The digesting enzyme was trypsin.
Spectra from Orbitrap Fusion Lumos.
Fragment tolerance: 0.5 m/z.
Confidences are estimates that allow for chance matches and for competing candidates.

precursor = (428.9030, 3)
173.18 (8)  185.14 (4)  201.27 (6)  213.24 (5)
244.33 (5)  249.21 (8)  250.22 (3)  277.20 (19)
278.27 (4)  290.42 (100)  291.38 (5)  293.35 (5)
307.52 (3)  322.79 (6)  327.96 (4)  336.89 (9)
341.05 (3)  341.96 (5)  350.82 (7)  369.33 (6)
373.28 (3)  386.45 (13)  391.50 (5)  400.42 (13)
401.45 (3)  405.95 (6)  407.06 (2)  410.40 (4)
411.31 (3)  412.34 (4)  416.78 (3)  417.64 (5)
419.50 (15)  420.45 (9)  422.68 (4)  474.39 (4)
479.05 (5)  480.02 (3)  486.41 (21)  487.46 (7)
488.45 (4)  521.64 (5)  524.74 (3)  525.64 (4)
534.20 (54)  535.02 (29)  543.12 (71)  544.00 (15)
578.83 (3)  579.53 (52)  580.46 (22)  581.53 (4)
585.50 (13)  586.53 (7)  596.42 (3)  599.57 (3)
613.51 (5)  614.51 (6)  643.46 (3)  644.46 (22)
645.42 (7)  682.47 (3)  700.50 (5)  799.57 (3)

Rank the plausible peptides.
SLQHSFVLEPK
Confidence: 99%
Other candidates: n/a

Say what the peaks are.
a2 173.18, b2 201.27, b5 2+ 277.20, y3 373.28, b7 2+ 400.42, y4 486.41, y4 isotope 487.46, y9 2+ 543.12, y5 585.50, y5 isotope 586.53

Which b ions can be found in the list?
b2, b5 and b7.

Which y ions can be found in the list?
y3, y4, y5 and y9.

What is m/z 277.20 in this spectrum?
The ion at m/z 277.20 is b5 2+, corresponding to the first 5 residues (SLQHS), charge 2+.